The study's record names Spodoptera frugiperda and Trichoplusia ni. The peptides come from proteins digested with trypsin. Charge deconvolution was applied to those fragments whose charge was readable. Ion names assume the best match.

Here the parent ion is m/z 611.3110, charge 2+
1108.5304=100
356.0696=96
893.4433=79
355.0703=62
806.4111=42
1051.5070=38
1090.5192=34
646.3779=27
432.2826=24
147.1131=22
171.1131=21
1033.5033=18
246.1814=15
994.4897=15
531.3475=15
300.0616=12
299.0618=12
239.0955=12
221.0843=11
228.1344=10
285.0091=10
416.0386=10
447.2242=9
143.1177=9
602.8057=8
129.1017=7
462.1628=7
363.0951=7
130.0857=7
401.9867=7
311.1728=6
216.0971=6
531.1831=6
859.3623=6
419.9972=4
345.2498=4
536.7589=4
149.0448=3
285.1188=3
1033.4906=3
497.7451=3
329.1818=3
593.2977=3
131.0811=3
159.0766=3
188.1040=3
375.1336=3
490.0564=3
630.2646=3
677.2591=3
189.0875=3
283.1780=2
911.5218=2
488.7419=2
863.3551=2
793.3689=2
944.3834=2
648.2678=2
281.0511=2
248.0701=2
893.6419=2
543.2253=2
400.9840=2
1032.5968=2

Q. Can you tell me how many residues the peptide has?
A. The peptide is 12 residues long.

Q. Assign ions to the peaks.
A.
147.1131 → y1+ +K
246.1814 → y2+ +V
345.2498 → y3+ +V
432.2826 → y4+ +S
531.3475 → y5+ +V
646.3779 → y6+ +D
806.4111 → y7+ +C[Carbamidomethyl]
893.4433 → y8+ +S
447.2242 → y8++
994.4897 → y9+ +T
497.7451 → y9++
1051.5070 → y10+ +G
1108.5304 → y11+ +G
171.1131 → b2+ +LG
228.1344 → b3+ +G
329.1818 → b4+ +T
129.1017 → y1-H2O+
130.0857 → y1-NH3+
488.7419 → y9-H2O++
1033.5033 → y10-H2O+
1090.5192 → y11-H2O+
311.1728 → b4-H2O+
859.3623 → b9-H2O+
143.1177 → a2+
131.0811 → internal GT-CO
159.0766 → internal GT
189.0875 → internal TS
216.0971 → internal GGT
248.0701 → internal SC[Carbamidomethyl]
363.0951 → internal SC[Carbamidomethyl]D
375.1336 → internal C[Carbamidomethyl]DV
462.1628 → internal SC[Carbamidomethyl]DV

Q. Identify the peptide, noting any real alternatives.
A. LGGTSC[Carbamidomethyl]DVSVVK
Estimated confidence: very high

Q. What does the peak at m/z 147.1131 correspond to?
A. The peak at m/z 147.1131 belongs to y1+, i.e. the last residue (K), charge 1+.

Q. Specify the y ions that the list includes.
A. y1, y2, y3, y4, y5, y6, y7, y8, y9, y10 and y11.

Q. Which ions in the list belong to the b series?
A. b2, b3 and b4.